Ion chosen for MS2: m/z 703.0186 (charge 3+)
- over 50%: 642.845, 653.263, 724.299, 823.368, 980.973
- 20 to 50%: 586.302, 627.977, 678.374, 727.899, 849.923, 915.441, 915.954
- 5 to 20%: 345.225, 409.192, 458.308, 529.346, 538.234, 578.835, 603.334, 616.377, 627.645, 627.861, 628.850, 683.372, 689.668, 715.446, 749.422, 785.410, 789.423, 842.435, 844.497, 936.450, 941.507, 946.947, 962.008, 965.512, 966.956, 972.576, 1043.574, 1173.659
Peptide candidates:
* VIDKWAQ[+0.9840]VTELVADEMMK (confidence 95%)
Molecular formula: C93H151N21O30S2 | Mass error: -1.8 ppm | Matched intensity: 64% | Bonds covered: 10 of 17 | Neutral mass: 2106.034 Da | Residues whose order the peaks leave open: V1-Q7, T9-E10
Fragment ions: 409.192 [y3], 538.234 [y4], 653.263 [y5], 724.299 [y6], 823.368 [y7], 936.450 [y8], 842.435 [b7], 941.507 [b8], 586.302 [b10++], 642.845 [b11++], 727.899 [b13++], 785.410 [b14++], 849.923 [b15++], 915.441 [b16++], 980.973 [b17++], 683.372 [b12-H2O++]

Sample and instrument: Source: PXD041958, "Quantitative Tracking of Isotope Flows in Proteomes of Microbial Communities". The sample: organism: acid mine drainage microbial community; material: biofilm; time: time point 0; setting: laboratory bioreactor, 40 °C, aerobic. Digestion: trypsin. Fragment spectra were generated by CID and measured on LTQ Orbitrap Velos.